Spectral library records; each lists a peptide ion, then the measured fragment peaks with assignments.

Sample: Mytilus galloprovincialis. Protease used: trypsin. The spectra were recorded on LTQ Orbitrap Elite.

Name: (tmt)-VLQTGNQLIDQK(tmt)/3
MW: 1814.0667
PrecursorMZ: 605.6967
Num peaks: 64
101.071 3 Q immonium
102.055 3
110.071 58
120.081 13
132.142 6
136.076 5
166.062 3
173.150 4
175.119 4
188.160 6
209.140 3
223.156 3
230.170 78 intact tag
237.124 4
248.181 12
251.151 7
253.242 52
255.249 8
257.255 77
259.263 10
261.269 100
301.245 3 a1
315.260 15
324.129 3
329.239 8 b1
330.271 4
343.255 33
349.306 4
376.276 31 y1
428.345 3
429.091 3
442.324 21 b2
456.339 14
467.191 3
475.345 23
487.308 7 y2-17
504.334 21 y2
570.383 14 b3
590.372 3
617.421 6
619.362 18 y3
636.430 4
671.428 5 b4
728.452 10 b5
732.443 11 y4
734.430 20
743.230 4
753.436 18
814.504 5 a6
833.498 8
842.495 9 b6
845.525 3 y5
852.509 3
866.520 14
970.547 7 b7
979.605 7
1034.626 5
1050.641 9
1051.641 60
1054.650 13
1181.744 6
1206.885 3
1359.237 3
1600.069 3
ID confidence: 99%

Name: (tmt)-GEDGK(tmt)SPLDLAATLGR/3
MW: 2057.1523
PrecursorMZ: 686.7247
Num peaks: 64
110.071 8
120.081 5
136.075 3
158.092 5 y1-17
175.119 21 y1
183.149 3
186.153 3
188.159 3
215.113 6 y2-17
230.170 34 intact tag
232.140 3 y2
248.181 5
253.241 77
255.249 7
255.261 83
259.274 100
287.190 3 b1
326.171 5 int. PLD
328.198 3 y3-17
345.224 4 y3
349.303 3
388.238 5 a2
416.234 7 b2
446.272 4 y4
459.277 5
531.261 27 b3
588.348 9 y6
605.309 6
700.374 3
701.430 64 y7
764.961 3
771.428 5 b11^2+
788.416 4
816.458 17 y8
827.485 3
857.437 3
875.442 7
877.448 3
929.542 5 y9
942.512 3
1026.592 38 y10
1113.625 21 y11
1184.592 3
1199.604 10
1203.608 6
1299.752 3
1357.732 16 b9
1369.775 4
1370.777 15
1372.774 17
1430.232 3
1458.533 3
1638.410 3
1672.855 4
1727.865 4
1741.903 16
1743.911 31
1746.890 6
1748.930 9
1749.917 19
1900.021 17
1902.036 24
1904.031 14
1957.278 4
ID confidence: 99%

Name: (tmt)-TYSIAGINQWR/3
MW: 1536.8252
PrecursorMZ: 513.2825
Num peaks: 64
102.218 15
102.719 18
110.071 54
120.081 20
120.557 14
133.771 14
136.076 16 Y immonium
136.225 15
146.615 15
148.692 16
148.765 14
158.048 18
189.769 16
206.829 19
230.170 100 intact tag
231.985 16
240.015 15
251.247 74
253.242 68
257.255 82
259.274 91
261.269 96
289.393 20
331.218 35 b1
353.260 17
361.199 20 y2
376.275 55
388.089 19
390.402 22
396.280 18
405.664 18
440.208 20
447.313 31
461.734 20
472.979 20
494.279 45 b2
499.801 24
529.864 25
556.063 21
569.583 19
581.315 87 b3
581.546 24
591.445 19
603.298 57 y4
603.867 21
615.235 21
641.347 23
694.400 22 b4
739.882 23
756.867 23
768.819 23
773.405 45 y6
779.755 22
822.457 39 b6
836.441 22
841.262 19
844.443 40 y7
878.083 24
1047.260 32
1308.850 44
1400.534 33
1490.833 31
1521.259 33
1538.471 35
ID confidence: 99%

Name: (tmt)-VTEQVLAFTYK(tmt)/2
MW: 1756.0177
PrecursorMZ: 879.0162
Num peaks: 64
101.071 2 Q immonium
110.071 2
120.081 4 F immonium
132.141 4
136.076 3 Y immonium
173.150 2
175.157 3
186.153 4
188.160 7
230.170 90 intact tag
231.098 3 int. TE
253.242 79
257.255 75
261.269 100
301.244 30 a1
315.264 3
329.239 30 b1
351.312 5
357.177 2 int. EQV
359.156 9 int. TEQ
376.276 27 y1
386.261 5
402.291 4 a2
430.286 18 b2
458.224 7 int. TEQV
515.304 2
531.334 10 a3
539.339 23 y2
541.319 3 b3-18
559.329 30 b3
576.356 7
630.330 3
640.387 21 y3
659.392 21 a4
686.388 2
687.387 75 b4
758.461 15 a5
763.418 2
785.455 2
786.455 66 b5
814.453 2
858.492 31 y5
871.544 4 a6
899.539 46 b6
942.572 2
970.574 38 b7
1070.644 14 y7
1089.644 2 a8
1117.652 10 b8
1181.671 4 y8-17
1198.700 5 y8
1200.690 3 b9-18
1201.679 2
1218.698 8 b9
1327.730 2
1328.748 3
1428.788 12 y10
1555.873 2
1581.877 5
1584.884 5
1598.882 4
1599.900 27
1601.900 9
1757.017 10 precursor
ID confidence: 99%

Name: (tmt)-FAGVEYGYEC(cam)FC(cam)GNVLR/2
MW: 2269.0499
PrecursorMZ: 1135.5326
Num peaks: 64
120.081 12 F immonium
136.076 20 Y immonium
136.892 15
175.119 37 y1
192.278 13
192.304 13
207.184 15
230.170 100 intact tag
253.242 86
257.255 81
259.275 90
301.557 14
349.246 14 a1
354.235 14
377.239 34 b1
387.272 14 y3
396.533 13
410.453 14
421.243 12
448.277 27 b2
464.397 15
486.588 15
505.300 46 b3
518.069 15
571.988 15
576.372 41 a4
592.413 16
604.367 22 b4
607.155 16
616.546 15
655.992 15
711.745 18
722.867 17
727.444 16
732.246 17
733.407 38 b5
761.322 17
777.730 24
857.663 20
867.712 16
879.845 19
935.379 19
949.671 16
953.490 41 b7
977.995 18
995.183 21
1009.190 18
1019.977 18
1025.459 17 y8
1033.954 20
1050.891 18
1375.597 22
1385.208 20
1492.024 19
1536.870 21
1537.649 27 y12
1666.691 23 y13
1667.681 26 y13 13C
1686.529 21
1689.663 22
1822.770 38 y15
1864.491 21
1883.023 24
1939.690 23
ID confidence: 99%